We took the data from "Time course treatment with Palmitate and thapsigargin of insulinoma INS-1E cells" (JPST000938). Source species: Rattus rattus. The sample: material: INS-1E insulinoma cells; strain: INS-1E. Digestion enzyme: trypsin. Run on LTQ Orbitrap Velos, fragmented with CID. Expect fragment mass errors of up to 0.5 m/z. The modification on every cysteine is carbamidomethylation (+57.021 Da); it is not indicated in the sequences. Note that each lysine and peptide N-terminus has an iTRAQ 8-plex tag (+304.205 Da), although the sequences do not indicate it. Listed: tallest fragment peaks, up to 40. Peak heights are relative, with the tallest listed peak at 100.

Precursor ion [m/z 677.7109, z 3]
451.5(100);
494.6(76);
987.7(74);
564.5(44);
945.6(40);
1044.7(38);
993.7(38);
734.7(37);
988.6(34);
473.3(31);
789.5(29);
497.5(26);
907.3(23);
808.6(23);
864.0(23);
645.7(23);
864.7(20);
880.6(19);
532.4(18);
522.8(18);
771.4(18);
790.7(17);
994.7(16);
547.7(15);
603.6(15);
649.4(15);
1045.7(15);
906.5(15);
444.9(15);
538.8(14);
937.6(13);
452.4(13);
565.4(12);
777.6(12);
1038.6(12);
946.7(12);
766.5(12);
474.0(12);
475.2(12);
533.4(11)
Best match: NLSFNITEDELK
Match probability: 99%
Molecular formula: C76[13C]14H147N21[15N]2O29 | Calculated mass: 2030.1145 Da | Bonds covered: 8 of 11 | Measured neutral mass: 2030.111 Da
Annotated peaks: 451.5 -> y1; 564.5 -> y2; 993.7 -> b6; 734.7 -> b10(2+); 497.5 -> b6(2+); 808.6 -> y4; 880.6 -> b5; 532.4 -> b2; 994.7 -> b6 iso1; 603.6 -> b8-H2O(2+); 937.6 -> y5; 452.4 -> y1 iso1; 565.4 -> y2 iso1; 1038.6 -> y6; 766.5 -> b4